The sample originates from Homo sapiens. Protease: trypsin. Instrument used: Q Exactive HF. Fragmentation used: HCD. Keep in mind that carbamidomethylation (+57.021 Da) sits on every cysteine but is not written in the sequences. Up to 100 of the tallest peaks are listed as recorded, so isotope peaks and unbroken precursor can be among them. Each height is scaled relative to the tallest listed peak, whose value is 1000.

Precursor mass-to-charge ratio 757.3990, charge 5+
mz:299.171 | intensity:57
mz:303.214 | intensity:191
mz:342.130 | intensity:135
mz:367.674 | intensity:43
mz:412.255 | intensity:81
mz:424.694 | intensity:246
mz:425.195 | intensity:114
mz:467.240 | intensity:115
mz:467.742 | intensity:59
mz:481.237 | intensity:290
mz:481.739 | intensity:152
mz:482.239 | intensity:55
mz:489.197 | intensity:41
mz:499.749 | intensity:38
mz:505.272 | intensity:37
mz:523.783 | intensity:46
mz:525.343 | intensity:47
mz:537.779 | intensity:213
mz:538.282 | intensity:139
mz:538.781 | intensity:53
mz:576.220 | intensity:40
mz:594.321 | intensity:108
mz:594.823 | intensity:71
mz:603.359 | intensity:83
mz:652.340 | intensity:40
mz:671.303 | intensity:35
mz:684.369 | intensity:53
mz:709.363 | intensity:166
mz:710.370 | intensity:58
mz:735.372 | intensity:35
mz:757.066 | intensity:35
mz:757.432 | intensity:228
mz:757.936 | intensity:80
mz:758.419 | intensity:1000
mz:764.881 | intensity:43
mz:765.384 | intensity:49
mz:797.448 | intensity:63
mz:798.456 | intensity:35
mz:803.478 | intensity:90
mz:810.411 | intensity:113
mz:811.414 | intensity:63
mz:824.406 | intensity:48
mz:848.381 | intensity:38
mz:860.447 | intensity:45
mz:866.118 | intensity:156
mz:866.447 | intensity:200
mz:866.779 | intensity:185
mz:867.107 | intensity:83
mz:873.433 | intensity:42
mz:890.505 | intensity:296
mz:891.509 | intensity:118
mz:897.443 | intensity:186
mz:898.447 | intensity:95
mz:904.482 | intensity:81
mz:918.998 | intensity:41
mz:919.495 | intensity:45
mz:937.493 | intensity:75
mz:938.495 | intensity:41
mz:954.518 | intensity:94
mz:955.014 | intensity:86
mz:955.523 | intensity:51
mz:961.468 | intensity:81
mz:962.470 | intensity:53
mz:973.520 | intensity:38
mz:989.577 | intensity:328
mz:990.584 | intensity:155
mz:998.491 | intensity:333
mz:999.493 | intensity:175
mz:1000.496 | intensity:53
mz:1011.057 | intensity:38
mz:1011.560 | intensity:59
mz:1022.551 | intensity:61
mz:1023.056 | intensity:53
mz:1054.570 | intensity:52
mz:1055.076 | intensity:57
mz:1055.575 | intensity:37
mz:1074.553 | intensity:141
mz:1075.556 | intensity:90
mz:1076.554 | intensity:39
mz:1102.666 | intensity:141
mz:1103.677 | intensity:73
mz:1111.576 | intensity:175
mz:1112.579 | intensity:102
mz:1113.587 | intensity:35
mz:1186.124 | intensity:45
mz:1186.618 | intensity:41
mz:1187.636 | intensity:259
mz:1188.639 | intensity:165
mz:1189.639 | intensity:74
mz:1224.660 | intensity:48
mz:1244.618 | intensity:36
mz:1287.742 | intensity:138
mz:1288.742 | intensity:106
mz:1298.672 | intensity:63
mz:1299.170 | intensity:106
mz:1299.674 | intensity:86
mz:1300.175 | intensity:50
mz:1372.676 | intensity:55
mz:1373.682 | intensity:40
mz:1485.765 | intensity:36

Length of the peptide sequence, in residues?
Peptide length = 33 residues.

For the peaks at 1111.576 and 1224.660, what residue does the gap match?
Observed 113.084, residue mass 113.084, matched to leucine or isoleucine (L/I).

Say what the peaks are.
303.214 y2 +KR
505.272 y4 +SD
652.340 y5 +F
709.363 y6 +G
810.411 y7 +T
897.443 y8 +S
998.491 y9 +T
499.749 y9^2+
1111.576 y10 +L
1224.660 y11 +I
918.998 y16^2+
954.518 y17^2+ +A
1011.057 y18^2+ +I
1054.570 y19^2+ +S
1298.672 y23^2+
866.118 y23^3+
367.674 b6^2+
848.381 b7 +N
424.694 b7^2+
961.468 b8 +I
481.237 b8^2+
1074.553 b9 +I
537.779 b9^2+
1187.636 b10 +I
594.321 b10^2+
764.881 b13^2+ +PED
342.130 internal PED
489.197 internal PEDF
425.195 b7^2+ isotope
481.739 b8^2+ isotope
482.239 b8^2+ 2nd isotope
538.282 b9^2+ isotope
538.781 b9^2+ 2nd isotope
594.823 b10^2+ isotope
710.370 y6 isotope
765.384 b13^2+ isotope
811.414 y7 isotope
866.447 y23^3+ isotope
866.779 y23^3+ 2nd isotope
867.107 y23^3+ 3rd isotope
898.447 y8 isotope
919.495 y16^2+ isotope
955.014 y17^2+ isotope
955.523 y17^2+ 2nd isotope
962.470 b8 isotope
999.493 y9 isotope
1000.496 y9 2nd isotope
1011.560 y18^2+ isotope
1055.076 y19^2+ isotope
1055.575 y19^2+ 2nd isotope
1075.556 b9 isotope
1076.554 b9 2nd isotope
1112.579 y10 isotope
1113.587 y10 2nd isotope
1188.639 b10 isotope
1189.639 b10 2nd isotope
1299.170 y23^2+ isotope
1299.674 y23^2+ 2nd isotope
1300.175 y23^2+ 3rd isotope

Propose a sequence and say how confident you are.
IHCSVHNIIIPEDFSIADKIQQILTSTGFSDKR
How sure: almost certain, 99%